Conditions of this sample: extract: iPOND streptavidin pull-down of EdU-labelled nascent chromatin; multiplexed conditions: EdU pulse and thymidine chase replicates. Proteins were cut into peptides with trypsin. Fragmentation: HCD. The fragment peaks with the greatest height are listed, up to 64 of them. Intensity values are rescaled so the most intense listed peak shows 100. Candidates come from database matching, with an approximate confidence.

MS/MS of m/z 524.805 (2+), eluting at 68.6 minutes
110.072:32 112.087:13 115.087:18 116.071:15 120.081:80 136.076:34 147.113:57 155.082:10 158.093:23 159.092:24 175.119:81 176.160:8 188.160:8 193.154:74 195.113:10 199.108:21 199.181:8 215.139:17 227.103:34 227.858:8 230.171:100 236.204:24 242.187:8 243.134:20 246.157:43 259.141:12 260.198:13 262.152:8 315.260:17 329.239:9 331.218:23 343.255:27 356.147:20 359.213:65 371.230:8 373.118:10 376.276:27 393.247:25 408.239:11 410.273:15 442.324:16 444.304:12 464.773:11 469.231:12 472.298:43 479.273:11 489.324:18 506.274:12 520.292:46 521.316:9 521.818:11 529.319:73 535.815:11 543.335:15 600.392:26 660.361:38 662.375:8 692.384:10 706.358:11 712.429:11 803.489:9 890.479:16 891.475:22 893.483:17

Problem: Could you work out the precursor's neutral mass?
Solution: The neutral mass is 1047.595 Da, from (m/z − 1.00728) × 2.

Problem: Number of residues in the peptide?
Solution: Residue count: 7.

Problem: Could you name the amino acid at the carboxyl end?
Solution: Arginine, R.

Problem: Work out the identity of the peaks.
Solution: immonium R-NH3 at 112.087; y1-NH3 at 158.093; y1 at 175.119; whole tag at 230.171; y2-NH3 at 259.141; a1 at 315.260; b1 at 343.255; y4 at 520.292; b3 at 529.319; b4 at 660.361; y6 at 706.358

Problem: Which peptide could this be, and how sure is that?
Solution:
  [TMT6plex]-LADMLTR 85%
  another sequence or form 15%

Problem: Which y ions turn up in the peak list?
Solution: y1, y4 and y6.

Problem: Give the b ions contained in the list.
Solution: b1, b3 and b4.

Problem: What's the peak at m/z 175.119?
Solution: The identity of the m/z 175.119 peak is y1: the last residue (R), charge 1+.